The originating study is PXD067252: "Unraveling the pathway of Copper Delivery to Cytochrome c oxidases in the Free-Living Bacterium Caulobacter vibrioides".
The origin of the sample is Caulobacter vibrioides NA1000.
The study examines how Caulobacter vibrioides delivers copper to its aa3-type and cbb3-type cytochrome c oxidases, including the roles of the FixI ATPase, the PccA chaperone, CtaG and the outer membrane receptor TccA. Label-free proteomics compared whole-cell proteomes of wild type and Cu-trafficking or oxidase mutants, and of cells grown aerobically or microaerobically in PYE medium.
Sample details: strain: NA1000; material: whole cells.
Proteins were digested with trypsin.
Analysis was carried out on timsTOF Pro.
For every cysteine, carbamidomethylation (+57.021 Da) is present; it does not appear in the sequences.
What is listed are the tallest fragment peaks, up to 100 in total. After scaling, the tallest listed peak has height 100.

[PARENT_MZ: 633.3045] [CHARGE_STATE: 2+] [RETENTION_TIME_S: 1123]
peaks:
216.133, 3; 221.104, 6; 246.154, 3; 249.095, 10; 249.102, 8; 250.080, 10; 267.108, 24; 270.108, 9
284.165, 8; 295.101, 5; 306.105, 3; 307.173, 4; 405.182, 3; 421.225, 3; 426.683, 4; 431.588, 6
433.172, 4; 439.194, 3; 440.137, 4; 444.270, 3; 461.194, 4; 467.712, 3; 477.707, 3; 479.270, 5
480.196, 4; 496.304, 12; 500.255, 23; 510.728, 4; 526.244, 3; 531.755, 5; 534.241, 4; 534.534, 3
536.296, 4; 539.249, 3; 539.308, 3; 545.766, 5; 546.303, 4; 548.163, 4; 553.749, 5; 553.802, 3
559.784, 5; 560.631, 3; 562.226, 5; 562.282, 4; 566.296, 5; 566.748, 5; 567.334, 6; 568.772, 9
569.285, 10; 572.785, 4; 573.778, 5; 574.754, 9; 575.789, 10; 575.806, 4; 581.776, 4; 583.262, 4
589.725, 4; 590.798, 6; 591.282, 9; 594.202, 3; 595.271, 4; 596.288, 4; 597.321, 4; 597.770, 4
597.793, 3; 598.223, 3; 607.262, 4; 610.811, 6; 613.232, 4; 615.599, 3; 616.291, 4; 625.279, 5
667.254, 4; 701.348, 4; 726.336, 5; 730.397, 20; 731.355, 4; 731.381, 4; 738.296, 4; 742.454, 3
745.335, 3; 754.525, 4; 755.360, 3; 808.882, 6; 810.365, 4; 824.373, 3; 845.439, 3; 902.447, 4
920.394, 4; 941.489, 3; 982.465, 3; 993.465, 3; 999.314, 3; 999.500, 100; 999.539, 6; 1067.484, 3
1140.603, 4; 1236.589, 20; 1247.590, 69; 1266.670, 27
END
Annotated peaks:
* 246.154 = y2 +AR
* 496.304 = y4 +HL
* 567.334 = y5 +A
* 730.397 = y6 +Y
* 902.447 = y8 +GD
* 999.500 = y9 +P
* 500.255 = y9++
* 568.772 = y10++ +H
* 267.108 = b2 +EH
* 510.728 = b9++
* 479.270 = y4-NH3
* 982.465 = y9-NH3
* 559.784 = y10-H2O++
* 249.095 = b2-H2O
* 270.108 = internal PGD
* 433.172 = internal PGDY
Rank 1: EHPGDYAHLAR [near certain]
Chemical formula: C55H80N18O17; Calculated mass: 1264.5949 Da; Error: -0.3 ppm; Explained intensity: 34%; Cleavages seen: 7 of 10; Protein match: ATP-dependent nuclease subunit B AddB (addB, A0A0H3CC48); Species: Caulobacter vibrioides; Residues the ladder does not order: G4-D5, H8-L9, A10-R11